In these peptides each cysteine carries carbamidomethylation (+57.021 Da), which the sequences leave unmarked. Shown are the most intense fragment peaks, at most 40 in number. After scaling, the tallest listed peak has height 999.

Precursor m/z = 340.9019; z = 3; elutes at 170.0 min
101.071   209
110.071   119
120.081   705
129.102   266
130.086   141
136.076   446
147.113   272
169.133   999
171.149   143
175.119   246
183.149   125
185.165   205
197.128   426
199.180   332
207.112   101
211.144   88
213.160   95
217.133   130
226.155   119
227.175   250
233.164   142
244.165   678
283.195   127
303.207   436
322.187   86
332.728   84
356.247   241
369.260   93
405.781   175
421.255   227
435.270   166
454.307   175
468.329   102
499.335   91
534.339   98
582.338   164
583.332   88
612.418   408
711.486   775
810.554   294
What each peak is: y_1-H2O = 129.10 | y_1-NH3 = 130.09 | y_1 = 147.11 | a_2 = 183.15 | b_2 = 211.14 | y_2-H2O = 226.16 | y_2 = 244.17 | y_8^3 = 303.21 | y_6^2 = 356.25 | int. VIR = 369.26 | y_7^2 = 405.78 | y_8^2 = 454.31 | int. VVIR = 468.33 | y_4 = 499.34 | y_5 = 612.42 | y_6 = 711.49 | y_7 = 810.55
Best hit: LPVVIRVPK
Certainty: 0.99
Modifications: none
Precursor mass error: -1.6 ppm
Share of listed intensity explained: 44%
Bond coverage: 7 of 8
Stretches of unproven order: R6-V7

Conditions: The sample was prepared from Homo sapiens. Experimental condition: material: cell line; strain: TYKNUCP. Protein digestion was performed with trypsin. For these spectra the fragmentation method was HCD.